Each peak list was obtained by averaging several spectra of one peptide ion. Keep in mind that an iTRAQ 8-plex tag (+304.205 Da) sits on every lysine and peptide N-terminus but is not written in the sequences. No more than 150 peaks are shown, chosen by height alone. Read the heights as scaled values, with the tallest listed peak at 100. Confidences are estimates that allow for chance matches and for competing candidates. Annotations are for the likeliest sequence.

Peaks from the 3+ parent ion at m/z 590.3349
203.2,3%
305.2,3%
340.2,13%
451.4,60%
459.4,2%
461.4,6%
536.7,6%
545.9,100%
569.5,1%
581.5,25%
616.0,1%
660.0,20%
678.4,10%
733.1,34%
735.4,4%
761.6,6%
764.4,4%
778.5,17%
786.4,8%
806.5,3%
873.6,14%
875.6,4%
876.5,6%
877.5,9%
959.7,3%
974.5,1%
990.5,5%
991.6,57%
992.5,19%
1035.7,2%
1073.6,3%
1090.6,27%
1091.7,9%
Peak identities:
545.9: b8++
451.4: y1+
991.6: b7+
1090.6: b8+
660.0: b10++
992.5: b7+ M+1
778.5: y4+
340.2: y3++
1091.7: b8+ M+1
761.6: y4-NH3+
536.7: b8-H2O++
735.4: b4+
806.5: b5+
1073.6: b8-NH3+
974.5: b7-NH3+
Top hit: SVEDANAVVEK - 99%
Modified residues: only the fixed ones
Elemental formula: C62[13C]14H129N19[15N]2O26
Monoisotopic mass: 1767.9828 Da
Explained intensity: 71%
Bond coverage: 5 of 10
Source protein: Small ribosomal subunit protein cS22 (PSRP2, Q8VYM4)
Organism: Arabidopsis thaliana
Residues the ladder does not order: S1-D4, N6-A7, V9-E10

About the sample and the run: The biological material was derived from Arabidopsis thaliana. MS2 fragmentation method: CID. Fragment masses are of low resolution, good to about 0.5 m/z.